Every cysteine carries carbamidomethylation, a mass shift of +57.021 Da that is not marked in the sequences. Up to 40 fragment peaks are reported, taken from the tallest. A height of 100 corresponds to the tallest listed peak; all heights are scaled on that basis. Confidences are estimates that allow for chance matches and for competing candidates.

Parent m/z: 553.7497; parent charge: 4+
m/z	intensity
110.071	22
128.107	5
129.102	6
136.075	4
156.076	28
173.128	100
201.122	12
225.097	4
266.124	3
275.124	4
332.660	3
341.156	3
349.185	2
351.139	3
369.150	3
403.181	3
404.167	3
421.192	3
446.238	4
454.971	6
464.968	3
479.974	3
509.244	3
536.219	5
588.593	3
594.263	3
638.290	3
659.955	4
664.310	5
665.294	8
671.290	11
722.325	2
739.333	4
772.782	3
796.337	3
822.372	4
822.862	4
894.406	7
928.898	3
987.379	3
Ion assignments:
mz,ion
110.071,immonium H
156.076,y1
173.128,a2
201.122,b2
225.097,SH internal
266.124,QH internal
275.124,y2-H2O
332.660,y5++
369.150,GSSH internal
403.181,y3-H2O
404.167,y3-NH3
421.192,y3
509.244,KDQH internal
536.219,y4
594.263,y16+++
638.290,b7-H2O
664.310,y5
671.290,y19+++
894.406,y7
Match: SLGSSHSNSSSSSLTEKDQHH (confidence 90%)
Calculated monoisotopic mass: 2210.9788 Da
Error: -4.1 ppm
Matched intensity: 74%
Source protein: Protein FAM76B (FAM76B, Q5HYJ3)
Protein's organism: Homo sapiens
Precursor neutral mass: 2210.970 Da
Order not shown by the fragments: S1-L2, G3-S5, H6-L14, T15-E16, Q19-H20

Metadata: The sample was sourced from Homo sapiens. Fragment ions were generated by HCD.